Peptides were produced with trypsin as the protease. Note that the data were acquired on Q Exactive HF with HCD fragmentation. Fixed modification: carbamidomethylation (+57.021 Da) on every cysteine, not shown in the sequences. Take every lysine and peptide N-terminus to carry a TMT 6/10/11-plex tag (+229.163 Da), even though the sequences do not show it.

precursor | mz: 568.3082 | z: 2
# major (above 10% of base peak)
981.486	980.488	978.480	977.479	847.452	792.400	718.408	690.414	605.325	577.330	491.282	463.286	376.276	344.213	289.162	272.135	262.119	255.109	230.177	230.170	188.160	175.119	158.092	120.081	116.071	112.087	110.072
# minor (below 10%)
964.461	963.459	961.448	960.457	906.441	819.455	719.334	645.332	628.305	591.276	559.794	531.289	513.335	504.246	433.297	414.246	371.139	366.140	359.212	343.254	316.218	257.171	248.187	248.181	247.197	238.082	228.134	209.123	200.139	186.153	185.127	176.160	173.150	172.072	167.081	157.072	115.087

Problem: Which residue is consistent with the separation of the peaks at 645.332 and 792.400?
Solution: The two peaks differ by 147.068; this matches phenylalanine (F), residue mass 147.068.

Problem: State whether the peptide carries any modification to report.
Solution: No modifications to list.

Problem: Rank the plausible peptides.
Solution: NFNLENR, probability 99%

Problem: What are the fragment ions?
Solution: 112.087 (imm. R-NH3); 120.081 (imm. F); 158.092 (y1-NH3); 175.119 (y1); 200.139 (int NL-CO); 228.134 (int NL); 230.170 (tag ion); 262.119 (int FN); 272.135 (y2-NH3); 289.162 (y2); 316.218 (a1); 344.213 (b1); 463.286 (a2); 491.282 (b2); 504.246 (int FNLE); 531.289 (y4); 559.794 (precursor-NH3 2+); 577.330 (a3); 605.325 (b3); 628.305 (y5-NH3); 645.332 (y5); 690.414 (a4); 718.408 (b4); 792.400 (y6); 819.455 (a5); 847.452 (b5)

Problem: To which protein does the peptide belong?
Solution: NADH dehydrogenase [ubiquinone] 1 alpha subcomplex assembly factor 4 (NDUFAF4, Q9P032), residues 11 to 17.

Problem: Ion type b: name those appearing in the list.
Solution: b1, b2, b3, b4 and b5.

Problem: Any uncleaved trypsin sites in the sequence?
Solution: No, none.